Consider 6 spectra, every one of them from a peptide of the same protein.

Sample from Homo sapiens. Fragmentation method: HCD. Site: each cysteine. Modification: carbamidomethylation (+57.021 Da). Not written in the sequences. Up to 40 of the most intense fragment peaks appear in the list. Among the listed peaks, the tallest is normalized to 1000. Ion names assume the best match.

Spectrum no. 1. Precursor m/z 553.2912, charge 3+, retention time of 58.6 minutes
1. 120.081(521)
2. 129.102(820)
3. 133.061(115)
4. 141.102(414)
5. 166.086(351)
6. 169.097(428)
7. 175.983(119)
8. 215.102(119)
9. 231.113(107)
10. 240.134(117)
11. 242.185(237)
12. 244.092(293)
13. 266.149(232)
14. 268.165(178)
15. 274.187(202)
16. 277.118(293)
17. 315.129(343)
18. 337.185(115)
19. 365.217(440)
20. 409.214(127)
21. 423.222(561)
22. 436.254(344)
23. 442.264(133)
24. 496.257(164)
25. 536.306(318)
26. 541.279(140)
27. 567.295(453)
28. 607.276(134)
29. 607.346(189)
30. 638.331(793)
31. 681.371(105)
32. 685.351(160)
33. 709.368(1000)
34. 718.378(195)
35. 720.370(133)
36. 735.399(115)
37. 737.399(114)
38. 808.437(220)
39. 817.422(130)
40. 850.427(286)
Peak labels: 166.086 = y1; 423.222 = y3; 536.306 = y4; 607.346 = y5; 735.399 = y6; 850.427 = y7; 169.097 = b2; 266.149 = b3; 337.185 = b4; 436.254 = b5; 567.295 = b6; 638.331 = b7; 709.368 = b8; 808.437 = b9; 277.118 = y2-H2O; 718.378 = y6-NH3; 141.102 = a2; 681.371 = a8; 215.102 = int VD; 242.185 = int LK; 244.092 = int DQ; 268.165 = int PAV; 315.129 = int DQA; 365.217 = int PPAV; 442.264 = int ALKE; 496.257 = int PPAVM; 541.279 = int PAVMAA; 120.081 = immonium F
ID: APPAVMAAVDQALKEF
P(correct): 98%

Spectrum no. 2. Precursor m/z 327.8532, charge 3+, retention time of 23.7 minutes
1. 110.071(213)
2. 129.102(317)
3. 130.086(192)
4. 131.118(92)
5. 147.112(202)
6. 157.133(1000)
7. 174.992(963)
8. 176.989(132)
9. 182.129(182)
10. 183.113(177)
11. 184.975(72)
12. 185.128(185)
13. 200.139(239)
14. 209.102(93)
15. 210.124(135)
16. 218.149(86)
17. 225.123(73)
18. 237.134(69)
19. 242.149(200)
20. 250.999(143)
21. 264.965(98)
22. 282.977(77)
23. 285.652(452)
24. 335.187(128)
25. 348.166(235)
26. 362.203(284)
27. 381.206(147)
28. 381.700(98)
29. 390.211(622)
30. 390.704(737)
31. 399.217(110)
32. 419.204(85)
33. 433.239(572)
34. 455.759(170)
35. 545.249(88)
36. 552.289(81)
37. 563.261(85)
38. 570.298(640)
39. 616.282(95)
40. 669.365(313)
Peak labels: 147.112 = y1; 218.149 = y2; 362.203 = y4; 433.239 = y5; 570.298 = y6; 285.652 = y6++; 669.365 = y7; 335.187 = y7++; 399.217 = y8++; 455.759 = y9++; 185.128 = b2; 129.102 = y1-H2O; 130.086 = y1-NH3; 200.139 = y2-H2O; 552.289 = y6-H2O; 390.211 = y8-H2O++; 390.704 = y8-NH3++; 157.133 = a2; 209.102 = int HA; 237.134 = int VH; 242.149 = int LQ; 110.071 = immonium H
ID: ALQVHAGSAK
P(correct): 99%

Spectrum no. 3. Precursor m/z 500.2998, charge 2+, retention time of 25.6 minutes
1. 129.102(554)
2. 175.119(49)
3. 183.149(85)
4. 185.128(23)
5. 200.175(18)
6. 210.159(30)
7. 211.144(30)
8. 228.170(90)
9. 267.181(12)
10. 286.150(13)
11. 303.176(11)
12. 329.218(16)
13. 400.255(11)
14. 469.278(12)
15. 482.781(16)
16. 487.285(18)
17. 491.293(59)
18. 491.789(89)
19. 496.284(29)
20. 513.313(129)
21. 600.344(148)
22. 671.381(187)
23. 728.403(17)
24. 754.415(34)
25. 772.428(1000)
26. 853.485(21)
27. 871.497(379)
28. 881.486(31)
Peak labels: 175.119 = y1; 303.176 = y2; 513.313 = y4; 600.344 = y5; 671.381 = y6; 772.428 = y7; 871.497 = y8; 228.170 = b2; 329.218 = b3; 400.255 = b4; 487.285 = b5; 286.150 = y2-NH3; 496.284 = y4-NH3; 754.415 = y7-H2O; 853.485 = y8-H2O; 210.159 = b2-H2O; 211.144 = b2-NH3; 469.278 = b5-H2O; 200.175 = a2; 491.293 = p-H2O++; 491.789 = p-NH3++
ID: KVTASPLQR
P(correct): 99%

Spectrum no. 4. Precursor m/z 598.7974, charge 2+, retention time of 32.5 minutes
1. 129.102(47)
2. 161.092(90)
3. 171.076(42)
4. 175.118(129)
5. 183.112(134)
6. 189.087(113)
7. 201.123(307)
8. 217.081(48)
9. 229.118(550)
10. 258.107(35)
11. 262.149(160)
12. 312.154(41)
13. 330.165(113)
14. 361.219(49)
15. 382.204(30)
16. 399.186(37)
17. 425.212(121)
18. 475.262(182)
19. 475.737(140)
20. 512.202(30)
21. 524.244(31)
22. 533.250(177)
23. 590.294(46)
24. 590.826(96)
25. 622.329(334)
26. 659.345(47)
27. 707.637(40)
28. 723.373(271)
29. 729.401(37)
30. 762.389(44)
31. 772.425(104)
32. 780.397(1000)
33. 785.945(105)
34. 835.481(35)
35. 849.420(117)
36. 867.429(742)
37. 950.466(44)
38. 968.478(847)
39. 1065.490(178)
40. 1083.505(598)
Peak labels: 175.118 = y1; 262.149 = y2; 361.219 = y3; 475.262 = y4; 622.329 = y5; 723.373 = y6; 780.397 = y7; 867.429 = y8; 968.478 = y9; 1083.505 = y10; 229.118 = b2; 330.165 = b3; 762.389 = y7-H2O; 849.420 = y8-H2O; 425.212 = y8-H2O++; 950.466 = y9-H2O; 475.737 = y9-H2O++; 1065.490 = y10-H2O; 533.250 = y10-H2O++; 312.154 = b3-H2O; 399.186 = b4-H2O; 201.123 = a2; 161.092 = int TS-CO; 171.076 = int TS-H2O; 189.087 = int TS; 217.081 = int DT
ID: IDTSGTFNVSR
P(correct): 99%

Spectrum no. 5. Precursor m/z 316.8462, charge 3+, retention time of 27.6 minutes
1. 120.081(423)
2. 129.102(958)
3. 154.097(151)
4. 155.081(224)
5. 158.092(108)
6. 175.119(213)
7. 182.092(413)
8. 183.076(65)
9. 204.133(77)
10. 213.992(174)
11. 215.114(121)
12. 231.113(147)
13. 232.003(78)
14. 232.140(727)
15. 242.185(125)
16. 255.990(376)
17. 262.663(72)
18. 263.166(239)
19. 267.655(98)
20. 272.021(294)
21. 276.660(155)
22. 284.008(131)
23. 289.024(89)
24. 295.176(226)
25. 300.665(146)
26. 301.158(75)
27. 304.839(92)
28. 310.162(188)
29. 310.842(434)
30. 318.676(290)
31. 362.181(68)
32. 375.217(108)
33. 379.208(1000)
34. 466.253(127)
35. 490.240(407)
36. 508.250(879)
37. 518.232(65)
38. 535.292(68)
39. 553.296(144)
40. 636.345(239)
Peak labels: 175.119 = y1; 232.140 = y2; 379.208 = y3; 508.250 = y4; 636.345 = y5; 318.676 = y5++; 375.217 = y6++; 158.092 = y1-NH3; 215.114 = y2-NH3; 362.181 = y3-NH3; 490.240 = y4-H2O; 310.162 = y5-NH3++; 182.092 = b2-H2O; 183.076 = b2-NH3; 295.176 = b3-H2O; 553.296 = b5-NH3; 276.660 = b5-H2O++; 310.842 = p-H2O+++; 242.185 = int LK; 120.081 = immonium F
ID: QALKEFGR
P(correct): 99%

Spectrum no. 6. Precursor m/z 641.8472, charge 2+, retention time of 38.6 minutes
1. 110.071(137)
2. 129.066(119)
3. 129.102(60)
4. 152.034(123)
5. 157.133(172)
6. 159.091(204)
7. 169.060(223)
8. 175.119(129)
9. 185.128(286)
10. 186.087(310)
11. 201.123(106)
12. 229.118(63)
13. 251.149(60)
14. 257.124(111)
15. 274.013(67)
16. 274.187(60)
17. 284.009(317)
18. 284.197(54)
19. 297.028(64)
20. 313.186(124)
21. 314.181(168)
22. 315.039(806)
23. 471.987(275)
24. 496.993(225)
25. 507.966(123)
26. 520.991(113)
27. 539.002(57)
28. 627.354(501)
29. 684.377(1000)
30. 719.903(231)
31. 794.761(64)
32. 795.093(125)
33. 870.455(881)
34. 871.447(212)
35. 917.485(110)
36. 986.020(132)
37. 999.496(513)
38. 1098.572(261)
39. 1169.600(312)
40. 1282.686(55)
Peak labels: 175.119 = y1; 627.354 = y5; 314.181 = y5++; 684.377 = y6; 870.455 = y7; 999.496 = y8; 1098.572 = y9; 1169.600 = y10; 185.128 = b2; 284.197 = b3; 157.133 = a2; 1282.686 = p; 201.123 = int VE-CO; 229.118 = int VE; 159.091 = immonium W
ID: LAVEWGPQNIR
P(correct): 99%

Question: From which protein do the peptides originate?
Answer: Peroxisomal 2,4-dienoyl-CoA reductase [(3E)-enoyl-CoA-producing] (DECR2, Q9NUI1).

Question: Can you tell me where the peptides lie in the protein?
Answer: APPAVMAAVDQALKEF (89-104), QALKEFGR (99-106), IDTSGTFNVSR (136-146), ALQVHAGSAK (173-182), LAVEWGPQNIR (192-202), KVTASPLQR (230-238).

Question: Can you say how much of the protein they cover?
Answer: 20% of the protein: 59 of 292 residues.